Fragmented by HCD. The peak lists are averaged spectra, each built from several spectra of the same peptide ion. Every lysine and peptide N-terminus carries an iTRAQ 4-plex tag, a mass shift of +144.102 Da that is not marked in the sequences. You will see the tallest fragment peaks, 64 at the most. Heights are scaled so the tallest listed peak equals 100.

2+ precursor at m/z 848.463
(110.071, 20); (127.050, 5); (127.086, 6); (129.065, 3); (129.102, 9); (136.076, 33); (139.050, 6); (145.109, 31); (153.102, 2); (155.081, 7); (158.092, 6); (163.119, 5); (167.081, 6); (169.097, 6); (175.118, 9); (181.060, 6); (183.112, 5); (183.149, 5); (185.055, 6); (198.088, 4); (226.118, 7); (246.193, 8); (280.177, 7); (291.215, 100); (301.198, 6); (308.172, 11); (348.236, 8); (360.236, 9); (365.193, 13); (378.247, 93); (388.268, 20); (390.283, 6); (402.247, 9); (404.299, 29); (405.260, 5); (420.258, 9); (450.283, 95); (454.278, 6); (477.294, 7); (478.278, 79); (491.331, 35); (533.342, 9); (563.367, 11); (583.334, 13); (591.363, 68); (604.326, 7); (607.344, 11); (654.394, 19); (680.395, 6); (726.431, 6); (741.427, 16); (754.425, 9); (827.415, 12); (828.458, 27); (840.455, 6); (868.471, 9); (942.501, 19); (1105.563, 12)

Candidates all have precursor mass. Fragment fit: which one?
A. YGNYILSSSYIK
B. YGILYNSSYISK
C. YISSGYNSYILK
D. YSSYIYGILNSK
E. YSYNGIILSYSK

Pick B, YGILYNSSYISK. Totals of matched b and y ions: 8 for A, 14 for B, 3 for C, 3 for D and 4 for E.

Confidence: secure
Fragment assignments:
  291.215 y1
  378.247 y2
  491.331 y3
  654.394 y4
  741.427 y5
  828.458 y6
  942.501 y7
  1105.563 y8
  308.172 b1
  365.193 b2
  478.278 b3
  591.363 b4
  754.425 b5
  868.471 b6
  360.236 y2-H2O
  280.177 a1
  450.283 a3
  563.367 a4
  726.431 a5
  136.076 imm. Y
  145.109 cleaved tag